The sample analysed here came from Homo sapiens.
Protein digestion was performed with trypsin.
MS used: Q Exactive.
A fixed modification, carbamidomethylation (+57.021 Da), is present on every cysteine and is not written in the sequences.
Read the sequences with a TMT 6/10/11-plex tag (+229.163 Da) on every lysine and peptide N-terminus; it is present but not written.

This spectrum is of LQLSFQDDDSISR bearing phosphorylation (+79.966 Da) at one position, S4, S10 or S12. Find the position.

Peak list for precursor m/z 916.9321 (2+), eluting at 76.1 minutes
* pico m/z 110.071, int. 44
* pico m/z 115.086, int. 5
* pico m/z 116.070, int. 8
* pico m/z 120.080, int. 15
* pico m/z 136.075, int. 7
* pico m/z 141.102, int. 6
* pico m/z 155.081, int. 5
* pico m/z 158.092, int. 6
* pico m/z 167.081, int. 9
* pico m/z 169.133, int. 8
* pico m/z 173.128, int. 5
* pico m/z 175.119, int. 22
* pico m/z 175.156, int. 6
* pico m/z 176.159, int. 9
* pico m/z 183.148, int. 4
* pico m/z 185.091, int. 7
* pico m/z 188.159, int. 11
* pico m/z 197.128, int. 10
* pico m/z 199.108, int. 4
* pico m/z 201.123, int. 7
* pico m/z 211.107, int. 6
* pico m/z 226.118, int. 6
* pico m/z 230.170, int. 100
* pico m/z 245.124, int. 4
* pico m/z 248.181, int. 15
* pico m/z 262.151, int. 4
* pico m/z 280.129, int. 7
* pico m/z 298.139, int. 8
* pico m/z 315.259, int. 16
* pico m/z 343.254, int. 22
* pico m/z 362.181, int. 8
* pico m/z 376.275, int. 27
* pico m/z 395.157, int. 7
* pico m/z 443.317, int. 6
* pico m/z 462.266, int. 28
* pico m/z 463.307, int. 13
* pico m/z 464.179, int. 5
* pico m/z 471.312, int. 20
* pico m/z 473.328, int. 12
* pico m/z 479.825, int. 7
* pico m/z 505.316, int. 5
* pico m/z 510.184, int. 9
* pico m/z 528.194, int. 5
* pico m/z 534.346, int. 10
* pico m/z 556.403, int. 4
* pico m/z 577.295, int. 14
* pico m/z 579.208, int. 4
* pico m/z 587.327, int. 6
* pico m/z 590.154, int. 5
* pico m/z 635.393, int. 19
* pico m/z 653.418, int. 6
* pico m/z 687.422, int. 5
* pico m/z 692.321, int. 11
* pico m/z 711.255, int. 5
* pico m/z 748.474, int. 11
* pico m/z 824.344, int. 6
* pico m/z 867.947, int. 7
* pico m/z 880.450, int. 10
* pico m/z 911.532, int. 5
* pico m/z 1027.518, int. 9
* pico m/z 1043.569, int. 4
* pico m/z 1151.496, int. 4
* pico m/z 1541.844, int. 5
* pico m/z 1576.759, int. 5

y4 at 462.266, y5 at 577.295 and y6 at 692.321 can be explained by S4 but not by S10. Putting the modification on S4 matches y4 at 462.266, y5 at 577.295 and y6 at 692.321; putting it on S12 does not. LQLS(ph)FQDDDSISR, modified at S4.

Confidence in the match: near certain
Annotation:
- 120.080: Imm-F
- 158.092: y1-NH3
- 175.119: y1
- 230.170: whole tag
- 245.124: y2-NH3
- 262.151: y2
- 315.259: a1
- 343.254: b1
- 443.317: a2
- 462.266: y4
- 471.312: b2
- 556.403: a3
- 577.295: y5
- 653.418: b4-H3PO4
- 692.321: y6
- 867.947: prec-H3PO4++
- 880.450: b5-H2O
- 1043.569: b7-H3PO4
- 1151.496: y10-H3PO4